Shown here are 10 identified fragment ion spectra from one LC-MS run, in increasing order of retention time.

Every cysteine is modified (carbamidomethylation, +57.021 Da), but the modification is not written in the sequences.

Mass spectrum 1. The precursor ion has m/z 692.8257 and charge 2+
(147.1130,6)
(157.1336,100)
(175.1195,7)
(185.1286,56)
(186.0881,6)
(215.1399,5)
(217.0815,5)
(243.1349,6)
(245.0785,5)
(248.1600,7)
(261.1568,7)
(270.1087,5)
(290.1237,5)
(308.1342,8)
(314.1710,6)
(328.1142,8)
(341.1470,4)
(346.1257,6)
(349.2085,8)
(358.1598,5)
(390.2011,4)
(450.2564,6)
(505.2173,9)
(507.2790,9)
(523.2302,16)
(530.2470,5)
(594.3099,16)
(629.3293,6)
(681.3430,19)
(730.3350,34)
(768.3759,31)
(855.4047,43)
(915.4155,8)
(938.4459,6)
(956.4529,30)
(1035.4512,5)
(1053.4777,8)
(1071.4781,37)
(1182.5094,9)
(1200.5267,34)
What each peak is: {"y1": 147.1130, "a2": 157.1336, "b2": 185.1286, "int. LE-CO": 215.1399, "int. DT": 217.0815, "int. LE": 243.1349, "int. ED": 245.0785, "y2": 248.1600, "b3": 314.1710, "int. EDT-H2O": 328.1142, "int. EDT": 346.1257, "y3": 349.2085, "int. LED": 358.1598, "y4": 450.2564, "y5": 507.2790, "b5": 530.2470, "y6": 594.3099, "y7": 681.3430, "y8": 768.3759, "y9": 855.4047, "y10-H2O": 938.4459, "y10": 956.4529, "y11-H2O": 1053.4777, "y11": 1071.4781, "y12-H2O": 1182.5094, "y12": 1200.5267}
Interpretation: ALEDTSSSSGTTTK (99%)
Modifications: none | Monoisotopic mass: 1383.6365 Da | Precursor mass error: +0.2 ppm

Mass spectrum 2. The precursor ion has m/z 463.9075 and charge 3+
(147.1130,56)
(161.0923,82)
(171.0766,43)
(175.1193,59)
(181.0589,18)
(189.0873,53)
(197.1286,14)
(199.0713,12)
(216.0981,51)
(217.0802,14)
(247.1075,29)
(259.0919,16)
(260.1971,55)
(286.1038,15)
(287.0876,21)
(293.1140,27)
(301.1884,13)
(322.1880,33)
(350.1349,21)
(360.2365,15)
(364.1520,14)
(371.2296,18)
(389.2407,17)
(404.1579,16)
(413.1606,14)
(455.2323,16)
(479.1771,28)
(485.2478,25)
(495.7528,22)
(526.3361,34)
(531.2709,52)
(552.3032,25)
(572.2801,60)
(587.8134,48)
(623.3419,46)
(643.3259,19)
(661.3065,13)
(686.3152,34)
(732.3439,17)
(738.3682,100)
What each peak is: {"y1": 175.1193, "b2-NH3": 199.0713, "b2": 216.0981, "a3": 301.1884, "y8²⁺": 495.7528, "y9²⁺": 531.2709, "y10²⁺": 587.8134, "y11-NH3²⁺": 643.3259}
Interpretation: SQIASQLEDSRR (90%)
Modifications: none | Monoisotopic mass: 1388.7008 Da | Precursor mass error: -0.1 ppm | Source protein: Paramyosin (100174848, B3VTP0)

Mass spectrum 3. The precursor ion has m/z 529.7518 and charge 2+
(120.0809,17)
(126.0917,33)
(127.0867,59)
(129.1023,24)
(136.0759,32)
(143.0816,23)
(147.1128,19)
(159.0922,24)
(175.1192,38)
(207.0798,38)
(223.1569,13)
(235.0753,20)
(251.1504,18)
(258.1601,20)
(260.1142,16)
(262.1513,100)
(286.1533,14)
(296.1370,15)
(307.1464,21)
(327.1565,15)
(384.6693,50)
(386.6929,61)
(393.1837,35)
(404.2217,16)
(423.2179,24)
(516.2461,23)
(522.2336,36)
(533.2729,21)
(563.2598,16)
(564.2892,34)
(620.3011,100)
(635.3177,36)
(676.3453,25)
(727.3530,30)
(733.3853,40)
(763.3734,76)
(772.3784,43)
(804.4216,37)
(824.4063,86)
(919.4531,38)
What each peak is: {"immonium W": 159.0922, "y1": 175.1192, "y2": 262.1513, "b3": 296.1370, "y4": 563.2598, "y5": 676.3453, "y6": 763.3734}
Interpretation: GTHSLWDSR (90%)
Modifications: none | Monoisotopic mass: 1057.4941 Da | Precursor mass error: -4.8 ppm | Source protein: 1,4-alpha-glucan branching enzyme (A0A8R2GAR6)

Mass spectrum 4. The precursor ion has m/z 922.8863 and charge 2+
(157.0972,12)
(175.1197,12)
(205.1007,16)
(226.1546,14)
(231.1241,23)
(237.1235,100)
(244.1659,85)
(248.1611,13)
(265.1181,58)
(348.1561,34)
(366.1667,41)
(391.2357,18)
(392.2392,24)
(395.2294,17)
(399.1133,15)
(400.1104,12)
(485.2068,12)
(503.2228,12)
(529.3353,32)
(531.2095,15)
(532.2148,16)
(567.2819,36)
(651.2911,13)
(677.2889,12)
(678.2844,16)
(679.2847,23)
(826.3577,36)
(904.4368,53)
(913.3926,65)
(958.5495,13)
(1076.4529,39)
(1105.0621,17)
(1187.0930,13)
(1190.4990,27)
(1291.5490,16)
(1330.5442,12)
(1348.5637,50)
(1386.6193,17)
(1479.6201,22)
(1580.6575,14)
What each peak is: {"a2": 237.1235, "y2": 248.1611, "b2": 265.1181, "b3-H2O": 348.1561, "b3": 366.1667, "y3": 395.2294, "y5": 567.2819, "y8": 826.3577, "y9": 913.3926, "y11": 1190.4990, "y12": 1291.5490, "y13-H2O": 1330.5442, "y13": 1348.5637, "y14": 1479.6201, "y15": 1580.6575}
Interpretation: TYTMGTNYSGSDGDFTK (99%)
Modifications: none | Monoisotopic mass: 1843.7571 Da | Precursor mass error: +0.5 ppm

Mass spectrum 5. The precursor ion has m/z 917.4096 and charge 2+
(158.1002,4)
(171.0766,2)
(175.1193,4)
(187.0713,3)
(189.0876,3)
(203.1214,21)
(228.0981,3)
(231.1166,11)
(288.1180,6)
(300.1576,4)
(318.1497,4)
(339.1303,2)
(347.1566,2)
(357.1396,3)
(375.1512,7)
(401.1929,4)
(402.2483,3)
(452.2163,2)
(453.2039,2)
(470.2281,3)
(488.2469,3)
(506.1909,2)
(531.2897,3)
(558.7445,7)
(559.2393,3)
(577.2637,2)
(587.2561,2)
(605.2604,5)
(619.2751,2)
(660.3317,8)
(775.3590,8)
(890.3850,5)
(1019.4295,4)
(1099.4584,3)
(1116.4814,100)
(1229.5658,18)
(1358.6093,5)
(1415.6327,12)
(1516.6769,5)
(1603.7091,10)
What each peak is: {"int. ST-H2O": 171.0766, "y1": 175.1193, "int. GE": 187.0713, "int. ST": 189.0876, "a2": 203.1214, "b2": 231.1166, "int. TGE": 288.1180, "int. GEL": 300.1576, "b3": 318.1497, "int. STGE": 375.1512, "y3": 402.2483, "y4": 531.2897, "y9²⁺": 558.7445, "a6": 577.2637, "b6-H2O": 587.2561, "b6": 605.2604, "y5": 660.3317, "y6": 775.3590, "y7": 890.3850, "y8": 1019.4295, "y9-NH3": 1099.4584, "y9": 1116.4814, "y10": 1229.5658, "y11": 1358.6093, "y12": 1415.6327, "y13": 1516.6769, "y14": 1603.7091}
Interpretation: MVSTGELPEDDEENIR (99%)
Modifications: none | Monoisotopic mass: 1832.8098 Da | Precursor mass error: -2.8 ppm | Source protein: PCI domain-containing protein (101735320, A0A8R2G7Z2)

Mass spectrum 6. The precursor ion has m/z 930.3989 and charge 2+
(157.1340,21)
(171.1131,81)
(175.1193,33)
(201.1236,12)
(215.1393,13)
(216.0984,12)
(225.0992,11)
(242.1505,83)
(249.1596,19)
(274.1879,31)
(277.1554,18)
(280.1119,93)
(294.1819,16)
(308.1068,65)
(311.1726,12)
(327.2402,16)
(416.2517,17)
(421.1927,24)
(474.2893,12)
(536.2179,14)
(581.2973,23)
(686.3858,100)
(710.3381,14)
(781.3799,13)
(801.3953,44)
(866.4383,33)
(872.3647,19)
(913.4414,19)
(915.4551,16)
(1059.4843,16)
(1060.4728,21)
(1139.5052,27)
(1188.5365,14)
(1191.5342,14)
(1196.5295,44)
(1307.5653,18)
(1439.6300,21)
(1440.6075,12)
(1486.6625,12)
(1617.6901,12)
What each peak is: {"y2-NH3": 277.1554, "a2": 280.1119, "y2": 294.1819, "b2": 308.1068, "b3": 421.1927, "b4": 536.2179, "y5": 581.2973, "y6": 710.3381, "y7": 781.3799, "y10": 1139.5052, "y11": 1196.5295, "y12-NH3": 1307.5653, "y13": 1439.6300}
Interpretation: CFLDQGPCTAEGTEFK (99%)
Modifications: only the fixed ones | Monoisotopic mass: 1858.7866 Da | Precursor mass error: -1.8 ppm | Source protein: Chemosensory protein 8 (692620, Q3LB97)

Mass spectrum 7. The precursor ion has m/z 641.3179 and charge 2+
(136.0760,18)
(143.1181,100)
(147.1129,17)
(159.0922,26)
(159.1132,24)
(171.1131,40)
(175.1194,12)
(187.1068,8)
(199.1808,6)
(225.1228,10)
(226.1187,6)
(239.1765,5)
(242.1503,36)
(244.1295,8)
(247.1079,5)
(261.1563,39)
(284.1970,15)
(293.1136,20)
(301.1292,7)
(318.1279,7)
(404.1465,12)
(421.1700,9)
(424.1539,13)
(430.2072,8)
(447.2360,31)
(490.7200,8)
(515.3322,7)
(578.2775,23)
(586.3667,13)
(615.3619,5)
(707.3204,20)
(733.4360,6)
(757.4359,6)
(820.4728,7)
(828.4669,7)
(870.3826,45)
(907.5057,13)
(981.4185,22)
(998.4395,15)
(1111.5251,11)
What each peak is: {"immonium Y": 136.0760, "a2": 143.1181, "y1": 147.1129, "immonium W": 159.0922, "b2": 171.1131, "int. LQ": 242.1503, "y2-NH3": 244.1295, "y2": 261.1563, "b3": 284.1970, "int. YE": 293.1136, "int. WN": 301.1292, "int. MW": 318.1279, "int. QYE": 421.1700, "int. YEM": 424.1539, "y3-NH3": 430.2072, "y3": 447.2360, "y7-H2O²⁺": 490.7200, "y4": 578.2775, "y5": 707.3204, "y6": 870.3826, "y7-NH3": 981.4185, "y7": 998.4395, "y8": 1111.5251}
Interpretation: GILQYEMWNK (99%)
Modifications: none | Monoisotopic mass: 1280.6223 Da | Precursor mass error: -0.9 ppm | Source protein: Ribonucleoside-diphosphate reductase (101741714, A0A8R2ALM6)

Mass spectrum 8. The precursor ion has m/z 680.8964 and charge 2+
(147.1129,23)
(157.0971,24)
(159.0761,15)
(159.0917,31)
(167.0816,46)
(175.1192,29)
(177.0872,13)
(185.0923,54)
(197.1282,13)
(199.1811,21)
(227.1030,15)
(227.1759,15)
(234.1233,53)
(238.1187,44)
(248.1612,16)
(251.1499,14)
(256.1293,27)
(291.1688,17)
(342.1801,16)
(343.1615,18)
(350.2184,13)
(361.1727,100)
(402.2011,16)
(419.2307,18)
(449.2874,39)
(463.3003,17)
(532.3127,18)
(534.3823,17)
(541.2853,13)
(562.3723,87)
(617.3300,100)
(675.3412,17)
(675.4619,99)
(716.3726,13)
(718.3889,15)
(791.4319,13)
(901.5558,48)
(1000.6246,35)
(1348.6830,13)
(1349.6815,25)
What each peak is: {"y2-H2O": 159.0761, "y2": 177.0872, "int. PSA-H2O": 238.1187, "int. PSA": 256.1293, "y4-H2O": 343.1615, "int. IVH": 350.2184, "y4": 361.1727, "b4": 449.2874, "int. IVHL": 463.3003, "b5": 562.3723, "b6": 675.4619, "b8": 901.5558, "b9": 1000.6246}
Interpretation: VIVHLLPEVPSAS (98%)
Modifications: none | Monoisotopic mass: 1359.7762 Da | Precursor mass error: +1.5 ppm | Source protein: DNA replication licensing factor MCM2 (A0A8R2QSX5)

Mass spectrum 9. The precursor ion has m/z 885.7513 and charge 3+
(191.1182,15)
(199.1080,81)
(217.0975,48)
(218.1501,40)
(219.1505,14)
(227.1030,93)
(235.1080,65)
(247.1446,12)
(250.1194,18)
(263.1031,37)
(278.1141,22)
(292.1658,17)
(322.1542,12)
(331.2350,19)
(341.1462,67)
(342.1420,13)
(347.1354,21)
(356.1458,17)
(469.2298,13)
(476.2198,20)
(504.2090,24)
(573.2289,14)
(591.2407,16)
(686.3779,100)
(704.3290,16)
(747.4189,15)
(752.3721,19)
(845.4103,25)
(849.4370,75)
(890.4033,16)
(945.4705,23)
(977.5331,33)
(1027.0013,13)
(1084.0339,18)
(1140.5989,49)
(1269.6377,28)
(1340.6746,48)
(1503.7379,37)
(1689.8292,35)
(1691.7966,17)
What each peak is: {"int. PE-CO": 199.1080, "y2": 218.1501, "int. PE": 227.1030, "a2": 235.1080, "int. NY-CO": 250.1194, "b2": 263.1031, "int. NY": 278.1141, "int. YK": 292.1658, "y3": 331.2350, "int. PEN": 341.1462, "b3-H2O": 342.1420, "int. PEE": 356.1458, "int. PEEL": 469.2298, "int. PENY": 504.2090, "int. PENYS": 591.2407, "y6": 686.3779, "int. PENYSI": 704.3290, "y12²⁺": 752.3721, "y13²⁺": 845.4103, "y7": 849.4370, "y15²⁺": 945.4705, "y8": 977.5331, "y16²⁺": 1027.0013, "y17²⁺": 1084.0339, "y9": 1140.5989, "y10": 1269.6377, "y11": 1340.6746, "y12": 1503.7379, "y13": 1689.8292}
Interpretation: FDPENYSIWYAEYKYPEELAK (99%)
Modifications: none | Monoisotopic mass: 2654.2217 Da | Precursor mass error: +3.9 ppm

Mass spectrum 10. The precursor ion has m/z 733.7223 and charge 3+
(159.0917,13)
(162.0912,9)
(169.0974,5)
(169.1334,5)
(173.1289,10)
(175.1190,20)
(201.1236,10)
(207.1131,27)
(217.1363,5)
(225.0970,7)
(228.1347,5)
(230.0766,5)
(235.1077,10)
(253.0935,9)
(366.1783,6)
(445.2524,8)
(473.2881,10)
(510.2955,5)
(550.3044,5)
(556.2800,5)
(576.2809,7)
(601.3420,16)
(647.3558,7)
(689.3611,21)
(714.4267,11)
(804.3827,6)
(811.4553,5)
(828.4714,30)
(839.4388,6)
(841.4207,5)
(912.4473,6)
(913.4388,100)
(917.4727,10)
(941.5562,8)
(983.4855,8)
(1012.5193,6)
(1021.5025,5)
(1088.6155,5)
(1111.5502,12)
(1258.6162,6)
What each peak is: {"a2": 173.1289, "y1": 175.1190, "b2": 201.1236, "b4": 445.2524, "y4": 473.2881, "b10²⁺": 556.2800, "y5": 601.3420, "y6": 714.4267, "y7-NH3": 811.4553, "y7": 828.4714, "b7": 841.4207, "b8": 912.4473, "y8": 941.5562, "b9": 983.4855, "y9": 1088.6155, "b10": 1111.5502, "b11": 1258.6162}
Interpretation: LSLMQHMAAQFINLQAINR (99%)
Modifications: none | Monoisotopic mass: 2198.1452 Da | Precursor mass error: -0.1 ppm | Source protein: GB1/RHD3-type G domain-containing protein (101737960, A0A8R2ANI8)

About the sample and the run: Biological source: Bombyx mori. Sample conditions: material: whole animal; time: egg, freshly laid (white); stage: egg. Enzyme used for proteolysis: trypsin. Peptides were fragmented with HCD and the spectra were recorded on Orbitrap Exploris 480.